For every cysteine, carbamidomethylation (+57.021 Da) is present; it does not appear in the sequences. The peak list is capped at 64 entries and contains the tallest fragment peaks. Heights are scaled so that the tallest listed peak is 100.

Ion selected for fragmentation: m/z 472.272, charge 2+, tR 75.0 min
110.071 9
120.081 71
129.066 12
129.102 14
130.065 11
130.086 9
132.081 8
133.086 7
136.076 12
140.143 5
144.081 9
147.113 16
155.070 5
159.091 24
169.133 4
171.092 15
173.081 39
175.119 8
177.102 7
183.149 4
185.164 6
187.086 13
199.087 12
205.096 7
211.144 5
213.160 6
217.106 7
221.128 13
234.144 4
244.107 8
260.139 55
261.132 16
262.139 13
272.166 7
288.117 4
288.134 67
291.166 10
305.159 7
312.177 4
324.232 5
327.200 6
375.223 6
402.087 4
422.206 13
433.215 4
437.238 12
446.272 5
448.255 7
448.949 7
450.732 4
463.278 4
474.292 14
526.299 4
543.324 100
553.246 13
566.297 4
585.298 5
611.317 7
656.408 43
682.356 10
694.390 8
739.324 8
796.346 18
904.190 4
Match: TWLPLSAR (95%)
PTMs: none
Chemical formula: C44H70N12O11
Calculated mass: 942.5287 Da
Intensity explained: 36%
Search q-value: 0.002
Protein match: Histone H3 (Lys4) methyltransferase complex, subunit CPS60/ASH2/BRE2 (A0A0F7SQX7)
Location: 555-562
Taxon: Phaffia rhodozyma
Interpreted peaks: 159.09 -> imm(W) | 175.12 -> y1 | 260.14 -> a2 | 272.17 -> y5++ | 288.13 -> b2 | 446.27 -> y4 | 526.30 -> y5-NH3 | 543.32 -> y5 | 656.41 -> y6

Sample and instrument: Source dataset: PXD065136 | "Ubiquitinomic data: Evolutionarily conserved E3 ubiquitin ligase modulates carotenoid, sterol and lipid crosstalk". This one is from Phaffia rhodozyma. Experimental condition: strain: CBS 6938; genotype: wild type; material: cells; time: 12 h culture; extract: K-ε-GG ubiquitin remnant peptide enrichment. Enzyme used for proteolysis: trypsin. Mass spectrometer Q Exactive HF-X, fragmentation HCD.